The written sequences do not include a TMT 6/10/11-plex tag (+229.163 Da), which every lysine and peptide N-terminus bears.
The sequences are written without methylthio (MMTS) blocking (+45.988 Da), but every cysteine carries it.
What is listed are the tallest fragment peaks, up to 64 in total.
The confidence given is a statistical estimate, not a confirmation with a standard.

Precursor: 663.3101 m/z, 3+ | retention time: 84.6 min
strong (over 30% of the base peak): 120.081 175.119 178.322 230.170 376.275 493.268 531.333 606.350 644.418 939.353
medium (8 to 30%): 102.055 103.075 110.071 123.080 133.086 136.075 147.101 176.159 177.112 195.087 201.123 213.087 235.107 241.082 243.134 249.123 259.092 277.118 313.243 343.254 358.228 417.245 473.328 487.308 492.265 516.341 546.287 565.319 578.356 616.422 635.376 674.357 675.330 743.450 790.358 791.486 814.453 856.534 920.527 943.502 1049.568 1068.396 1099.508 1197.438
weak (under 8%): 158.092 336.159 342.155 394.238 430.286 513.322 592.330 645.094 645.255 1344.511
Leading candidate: LSTIFEECDEELER, 0.99
Mods: only the fixed ones; Calculated monoisotopic mass: 1986.9117 Da; Precursor mass error: -1.6 ppm; Explained intensity: 47%; Residues whose order the peaks leave open: L12-E13
Labelled peaks: imm E (102.055), imm F (120.081), y1-NH3 (158.092), y1 (175.119), whole tag (230.170), b1 (343.254), y3 (417.245), b2 (430.286), b3-H2O (513.322), b3 (531.333), y4 (546.287), a4 (616.422), b4 (644.418), y5 (675.330), y6 (790.358), b5 (791.486), b6 (920.527), y7 (939.353), b7 (1049.568), y8 (1068.396), y9 (1197.438), y10 (1344.511)

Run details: Sample source (organism): Mus musculus. Conditions of this sample: strain: C57BL/6J; material: quadriceps muscle; extract: TiO2 phosphopeptide enrichment (acetyl-lysine flow-through); sex: female; mixed groups: young, aged, aged + Corylin, pooled reference. The digest was prepared with trypsin. The measurements were made on Orbitrap Fusion Lumos.